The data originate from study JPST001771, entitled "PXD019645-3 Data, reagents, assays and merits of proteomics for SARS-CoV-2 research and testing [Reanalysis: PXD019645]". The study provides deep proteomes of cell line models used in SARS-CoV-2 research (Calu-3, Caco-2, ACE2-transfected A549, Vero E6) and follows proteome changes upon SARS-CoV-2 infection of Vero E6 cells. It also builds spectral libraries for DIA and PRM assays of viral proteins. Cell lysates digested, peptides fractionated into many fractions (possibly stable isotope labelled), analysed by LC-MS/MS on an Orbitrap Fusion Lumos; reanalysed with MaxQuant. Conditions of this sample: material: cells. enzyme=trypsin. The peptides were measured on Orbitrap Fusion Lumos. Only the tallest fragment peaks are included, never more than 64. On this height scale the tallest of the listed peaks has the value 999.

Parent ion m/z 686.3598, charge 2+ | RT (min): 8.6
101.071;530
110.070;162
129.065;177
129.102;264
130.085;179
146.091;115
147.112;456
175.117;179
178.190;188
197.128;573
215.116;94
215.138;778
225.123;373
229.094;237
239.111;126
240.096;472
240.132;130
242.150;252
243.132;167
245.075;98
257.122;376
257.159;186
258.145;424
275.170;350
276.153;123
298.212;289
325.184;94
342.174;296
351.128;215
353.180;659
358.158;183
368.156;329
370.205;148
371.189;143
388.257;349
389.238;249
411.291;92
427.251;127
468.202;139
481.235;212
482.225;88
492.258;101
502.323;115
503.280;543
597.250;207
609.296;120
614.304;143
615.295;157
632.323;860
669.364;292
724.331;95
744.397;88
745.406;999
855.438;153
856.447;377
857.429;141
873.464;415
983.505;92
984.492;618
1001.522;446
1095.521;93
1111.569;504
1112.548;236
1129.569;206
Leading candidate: ELQQQIEDLQK, confident
Monoisotopic mass: 1370.7042 Da; Observed mass: 1370.705 Da; Order taken from the database: E1-L2
Peak identities: imm(Q) = 101.071, y1-H2O = 129.102, y1-NH3 = 130.085, y1 = 147.112, a2 = 215.138, b2-H2O = 225.123, int. LQ = 242.150, b2 = 243.132, int. ED = 245.075, int. QQ = 257.122, y2-H2O = 257.159, y2-NH3 = 258.145, y2 = 275.170, b3-H2O = 353.180, int. IED = 358.158, int. LQQ = 370.205, b3 = 371.189, y3 = 388.257, b4-H2O = 481.235, b4-NH3 = 482.225, y8-H2O++ = 492.258, y4 = 503.280, b5-H2O = 609.296, y5-NH3 = 615.295, y5 = 632.323, y6 = 745.406, y7 = 873.464, y8-H2O = 983.505, y8-NH3 = 984.492, y8 = 1001.522, y9-H2O = 1111.569, y9-NH3 = 1112.548